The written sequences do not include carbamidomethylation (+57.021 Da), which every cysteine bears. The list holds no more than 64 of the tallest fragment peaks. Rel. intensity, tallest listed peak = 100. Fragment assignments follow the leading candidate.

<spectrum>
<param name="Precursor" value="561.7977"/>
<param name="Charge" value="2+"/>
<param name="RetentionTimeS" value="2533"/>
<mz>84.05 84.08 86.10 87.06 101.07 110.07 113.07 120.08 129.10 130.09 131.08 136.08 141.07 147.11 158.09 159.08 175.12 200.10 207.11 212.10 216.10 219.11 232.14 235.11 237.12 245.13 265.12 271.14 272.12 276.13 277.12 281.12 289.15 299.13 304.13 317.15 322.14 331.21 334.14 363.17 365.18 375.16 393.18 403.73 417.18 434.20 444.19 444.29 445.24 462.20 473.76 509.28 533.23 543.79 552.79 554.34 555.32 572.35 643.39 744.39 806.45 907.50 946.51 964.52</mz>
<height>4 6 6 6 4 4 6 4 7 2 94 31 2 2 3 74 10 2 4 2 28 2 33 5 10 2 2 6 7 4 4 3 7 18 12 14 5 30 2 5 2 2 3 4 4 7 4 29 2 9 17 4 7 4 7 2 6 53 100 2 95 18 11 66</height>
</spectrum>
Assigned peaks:
ion	m/z
y1 +R	175.12
y2 +G	232.14
y3 +V	331.21
y4 +I	444.29
y5 +Q	572.35
y6 +A	643.39
y7 +Y	806.45
y7 2+	403.73
y8 +T	907.50
y9 +G	964.52
b2 +SA	159.08
b3 +G	216.10
b4 +T	317.15
y1-NH3	158.09
y5-NH3	555.32
y9-H2O	946.51
y9-H2O 2+	473.76
y10-H2O 2+	509.28
b2-H2O	141.07
b4-H2O	299.13
b5-H2O	462.20
b6-H2O	533.23
a2	131.08
a4	289.15
p-H2O 2+	552.79
int(AQ)	200.10
int(YA-CO)	207.11
int(YA)	235.11
int(TY-CO)	237.12
int(TY)	265.12
int(GTY-H2O)	304.13
int(GTY)	322.14
int(YAQ)	363.17
int(AGTY)	393.18
imm(Q-NH3)	84.05
imm(L/I)	86.10
imm(Q)	101.07
imm(Y)	136.08
Rank 1: SAGTYAQIVGR
Estimated confidence: very high
Mods: none | Elemental formula: C48H79N15O16 | Share of listed intensity explained: 89% | Cleavages seen: 9 of 10 | Order not shown by the fragments: S1-A2

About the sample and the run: Species: Methylocystis hydrogenophila. Experimental condition: strain: SC2; material: cells. Proteins were subjected to digestion with trypsin. Spectra were acquired on Q Exactive.